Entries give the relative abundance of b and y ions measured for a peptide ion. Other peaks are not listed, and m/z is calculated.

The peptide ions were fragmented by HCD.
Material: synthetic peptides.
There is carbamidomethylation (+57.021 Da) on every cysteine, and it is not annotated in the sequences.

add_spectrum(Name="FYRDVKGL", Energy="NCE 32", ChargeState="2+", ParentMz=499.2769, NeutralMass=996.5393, productMz=[582.267, 809.430, 681.336, 433.730, 189.123, 132.102, 317.218, 405.219, 425.743, 850.478, 687.415, 866.452, 416.287, 467.240, 291.637], y=[100, 69, 68, 58, 47, 22, 19, 19, 19, 13, 11, 10, 8, 6, 5], label=["b4", "b6", "b5", "b7^2", "y2", "y1", "y3", "b6^2", "y7^2", "y7", "y6", "b7", "y4", "b3", "b4^2"])

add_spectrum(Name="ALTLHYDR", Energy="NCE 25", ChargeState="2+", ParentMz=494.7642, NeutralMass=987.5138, productMz=[402.704, 590.268, 804.400, 703.352, 453.209, 286.176, 185.128, 295.638, 459.246, 352.180, 175.119, 536.319, 814.409, 290.146, 399.260, 699.382, 917.484], y=[100, 79, 72, 36, 35, 33, 32, 29, 26, 20, 18, 9, 8, 6, 3, 2, 2], label=["y6^2", "y4", "y6", "y5", "y3", "b3", "b2", "y4^2", "y7^2", "y5^2", "y1", "b5", "b7", "y2", "b4", "b6", "y7"])

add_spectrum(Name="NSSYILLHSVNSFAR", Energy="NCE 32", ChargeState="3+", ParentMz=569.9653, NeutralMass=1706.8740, productMz=[780.400, 917.459, 459.233, 572.317, 628.859, 753.907, 202.082, 710.391, 1030.543, 515.775, 594.299, 693.368, 1143.627, 797.423, 480.257, 175.119, 393.224, 246.156, 289.114, 1256.711], y=[100, 95, 79, 57, 55, 52, 44, 44, 41, 35, 34, 29, 23, 22, 12, 7, 6, 3, 3, 3], label=["y7", "y8", "y8^2", "y10^2", "y11^2", "y13^2", "b2", "y12^2", "y9", "y9^2", "y5", "y6", "y10", "y14^2", "y4", "y1", "y3", "y2", "b3", "y11"])

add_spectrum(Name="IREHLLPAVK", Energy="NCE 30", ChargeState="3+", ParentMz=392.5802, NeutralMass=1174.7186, productMz=[536.294, 414.271, 649.378, 325.193, 762.462, 381.735, 268.651, 147.113, 246.181, 317.218, 207.639, 430.261, 527.355, 465.780, 930.552, 399.235, 270.192, 640.439, 264.181, 531.825], y=[100, 55, 38, 33, 30, 28, 23, 21, 21, 11, 10, 9, 9, 7, 7, 4, 2, 2, 1, 1], label=["b4", "y4", "b5", "b5^2", "b6", "b6^2", "b4^2", "y1", "y2", "y3", "y4^2", "b7^2", "y5", "b8^2", "b8", "b3", "b2", "y6", "y5^2", "y9^2"])

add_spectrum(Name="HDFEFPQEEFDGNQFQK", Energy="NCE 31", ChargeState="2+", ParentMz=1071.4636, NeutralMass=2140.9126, productMz=[253.093, 676.273, 529.204, 1466.655, 721.363, 400.162, 422.240, 983.458, 836.390, 1112.501, 1613.723, 275.171, 901.384, 1030.427, 1159.469, 1241.543, 1421.564, 147.113, 550.298, 860.847, 1306.537, 664.341, 733.831, 1592.629, 934.382, 773.325, 807.365, 1369.602, 1889.834], y=[100, 90, 83, 68, 39, 31, 16, 15, 14, 13, 12, 11, 11, 10, 10, 9, 9, 7, 7, 7, 6, 5, 4, 4, 3, 2, 2, 2, 2], label=["b2", "b5", "b4", "y12", "y6", "b3", "y3", "y8", "y7", "y9", "y13", "y2", "b7", "b8", "b9", "y10", "b11", "y1", "y4", "b14^2", "b10", "y5", "y12^2", "b13", "b15^2", "b6", "y13^2", "y11", "y15"])

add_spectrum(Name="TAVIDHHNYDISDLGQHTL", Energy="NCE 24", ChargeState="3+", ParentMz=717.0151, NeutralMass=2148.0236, productMz=[583.765, 173.092, 741.336, 870.432, 939.442, 988.977, 640.307, 272.160, 668.373, 555.289, 370.208, 444.720, 526.251, 783.400, 882.900, 683.823, 825.387, 983.516, 1098.543, 233.150, 132.102, 890.418, 1166.522, 774.389, 637.330, 797.878, 1009.472, 631.307, 1261.606, 385.245, 500.271, 888.432, 387.698, 435.719, 756.857], y=[100, 49, 47, 45, 35, 35, 33, 27, 25, 24, 19, 19, 19, 18, 15, 14, 14, 13, 12, 11, 10, 9, 9, 8, 7, 7, 6, 5, 5, 4, 4, 4, 3, 3, 3], label=["b10^2", "b2", "b13^2", "y8", "y16^2", "y17^2", "b11^2", "b3", "y6", "y5", "y3", "b8^2", "b9^2", "y7", "y15^2", "b12^2", "y14^2", "y9", "y10", "y2", "y1", "b16^2", "b10", "b7", "b6", "b14^2", "b18^2", "y11^2", "y11", "b4", "b5", "b8", "b7^2", "y8^2", "y13^2"])

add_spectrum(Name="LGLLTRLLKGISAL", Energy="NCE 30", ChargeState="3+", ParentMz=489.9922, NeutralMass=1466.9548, productMz=[677.943, 592.890, 649.432, 132.102, 171.113, 536.348, 767.514, 284.197, 668.937, 533.361, 203.139, 880.598, 290.171, 588.372, 654.430, 1065.714, 460.277, 589.903, 1008.693, 504.850, 633.419], y=[100, 29, 28, 15, 13, 11, 9, 7, 7, 6, 5, 5, 4, 4, 3, 3, 2, 2, 2, 1, 1], label=["y13^2", "y11^2", "y12^2", "y1", "b2", "y10^2", "b7", "b3", "b13^2", "b10^2", "y2", "b8", "y3", "y6", "b6", "b10", "y5", "b11^2", "b9", "b9^2", "b12^2"])

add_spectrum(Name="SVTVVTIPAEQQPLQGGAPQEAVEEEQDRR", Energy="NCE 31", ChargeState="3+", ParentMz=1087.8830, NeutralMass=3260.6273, productMz=[1281.613, 1388.678, 331.220, 288.155, 1438.213, 1004.988, 387.224, 1338.155, 187.108, 175.119, 486.292, 587.340, 1060.502, 1133.046, 743.350, 832.391, 835.890, 1233.086, 1487.747, 1538.271, 703.348, 899.919, 1131.539, 1197.568], y=[100, 25, 15, 12, 12, 11, 10, 9, 8, 5, 3, 3, 3, 3, 2, 2, 2, 2, 2, 2, 1, 1, 1, 1], label=["y23^2", "y25^2", "y2", "b3", "y26^2", "y18^2", "b4", "y24^2", "b2", "y1", "b5", "b6", "y8", "y20^2", "y12^2", "y6", "y15^2", "y22^2", "y27^2", "y28^2", "y5", "y16^2", "y9", "y21^2"])

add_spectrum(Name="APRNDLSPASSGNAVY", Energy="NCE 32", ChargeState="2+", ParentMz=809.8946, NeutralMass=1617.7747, productMz=[669.823, 754.384, 634.305, 922.474, 667.352, 554.268, 1009.506, 1338.640, 1153.560, 1267.603, 281.150, 719.358, 577.283, 1096.538, 182.081, 865.405, 169.097, 505.257, 548.773, 461.741, 325.198], y=[100, 66, 36, 27, 21, 18, 15, 15, 12, 11, 9, 9, 8, 8, 7, 6, 5, 5, 5, 4, 3], label=["b14^2", "b7", "b13^2", "b9", "b6", "b5", "b10", "b14", "b12", "b13", "y2", "b15^2", "b12^2", "b11", "y1", "y9", "b2", "b10^2", "b11^2", "b9^2", "b3"])

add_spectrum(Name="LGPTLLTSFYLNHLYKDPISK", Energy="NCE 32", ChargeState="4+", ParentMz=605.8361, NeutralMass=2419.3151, productMz=[745.904, 444.282, 913.478, 862.954, 819.438, 664.372, 234.145, 970.020, 482.297, 607.830, 850.467, 171.113, 147.113, 369.213, 595.381, 963.551, 559.309, 546.628, 1100.610, 550.809, 687.404, 1026.562, 1214.653, 575.638, 609.321, 750.744, 1037.554], y=[100, 88, 77, 64, 59, 53, 41, 37, 30, 28, 27, 25, 23, 18, 17, 17, 16, 12, 10, 8, 8, 8, 8, 7, 7, 7, 7], label=["y12^2", "y4", "y15^2", "y14^2", "y13^2", "y11^2", "y2", "y16^2", "b5", "y10^2", "y7", "b2", "y1", "b4", "b6", "y8", "y5", "y13^3", "y9", "y9^2", "y6", "y17^2", "y10", "y14^3", "y15^3", "y19^3", "b18^2"])

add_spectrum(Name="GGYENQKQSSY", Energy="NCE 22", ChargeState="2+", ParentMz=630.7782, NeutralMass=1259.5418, productMz=[269.113, 182.081, 854.400, 992.443, 540.241, 612.299, 905.411, 407.156, 356.145, 573.757, 1079.475, 278.114, 649.258, 983.443, 740.357, 496.725, 484.204, 521.199, 777.353, 453.209, 492.225, 602.267, 427.704], y=[100, 77, 65, 65, 60, 60, 51, 41, 37, 35, 33, 32, 30, 28, 26, 23, 17, 16, 14, 11, 11, 5, 1], label=["y2", "y1", "y7", "b9", "b10^2", "y5", "b8", "b4", "y3", "y9^2", "b10", "b3", "b6", "y8", "y6", "b9^2", "y4", "b5", "b7", "b8^2", "y8^2", "y10^2", "y7^2"])

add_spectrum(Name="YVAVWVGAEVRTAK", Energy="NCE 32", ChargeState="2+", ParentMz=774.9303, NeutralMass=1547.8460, productMz=[831.468, 775.414, 1116.616, 334.176, 930.537, 263.139, 1286.722, 1215.684, 433.245, 574.367, 619.324, 558.812, 643.864, 147.113, 718.392, 608.346, 475.299, 319.198, 693.399], y=[100, 96, 93, 78, 69, 51, 28, 17, 16, 16, 15, 13, 8, 7, 6, 5, 3, 2, 2], label=["y8", "b7", "y10", "b3", "y9", "b2", "y12", "y11", "b4", "y5", "b5", "y10^2", "y12^2", "y1", "b6", "y11^2", "y4", "y3", "y13^2"])